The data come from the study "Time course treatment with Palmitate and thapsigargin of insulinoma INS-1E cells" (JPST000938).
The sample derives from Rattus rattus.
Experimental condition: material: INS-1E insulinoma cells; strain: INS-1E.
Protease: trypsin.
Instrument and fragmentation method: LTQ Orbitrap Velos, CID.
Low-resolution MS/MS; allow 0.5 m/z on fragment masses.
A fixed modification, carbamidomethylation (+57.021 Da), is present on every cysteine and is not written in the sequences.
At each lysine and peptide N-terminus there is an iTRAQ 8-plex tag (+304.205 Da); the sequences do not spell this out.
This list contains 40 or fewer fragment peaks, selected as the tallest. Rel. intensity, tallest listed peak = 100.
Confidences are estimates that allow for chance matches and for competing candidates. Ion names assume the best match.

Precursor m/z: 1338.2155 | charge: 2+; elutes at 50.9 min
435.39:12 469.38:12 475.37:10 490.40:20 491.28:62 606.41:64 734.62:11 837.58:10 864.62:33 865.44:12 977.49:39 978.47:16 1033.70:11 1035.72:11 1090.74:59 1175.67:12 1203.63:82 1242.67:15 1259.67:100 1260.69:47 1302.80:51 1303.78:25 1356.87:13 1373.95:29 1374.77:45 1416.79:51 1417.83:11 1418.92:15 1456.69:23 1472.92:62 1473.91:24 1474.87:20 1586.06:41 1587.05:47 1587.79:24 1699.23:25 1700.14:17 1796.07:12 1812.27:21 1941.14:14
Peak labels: [(734.62, "y6"), (1033.70, "y9 +NNA"), (1259.67, "y11 +PE"), (1373.95, "y12 +N"), (1472.92, "y13 +V"), (1586.06, "y14 +I"), (1699.23, "y15 +L"), (1812.27, "y16 +L"), (1941.14, "y17 +E"), (1035.72, "y18++ +E"), (491.28, "b2 +GE"), (606.41, "b3 +D"), (864.62, "b5 +EE"), (977.49, "b6 +L"), (1090.74, "b7 +L"), (1203.63, "b8 +I"), (1302.80, "b9 +V"), (1416.79, "b10 +N"), (1242.67, "y11-NH3"), (1356.87, "y12-NH3"), (1175.67, "a8"), (865.44, "b5 isotope"), (978.47, "b6 isotope"), (1260.69, "y11 isotope"), (1303.78, "b9 isotope"), (1417.83, "b10 isotope"), (1473.91, "y13 isotope"), (1587.05, "y14 isotope"), (1700.14, "y15 isotope")]
Sequence: GEDEELLIVNPENNALALVYR 0.99
PTMs: only the fixed ones
Error: +1.6 ppm
Share of listed intensity explained: 83%
Bonds covered: 11 of 20
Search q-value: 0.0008
Measured neutral mass: 2674.416 Da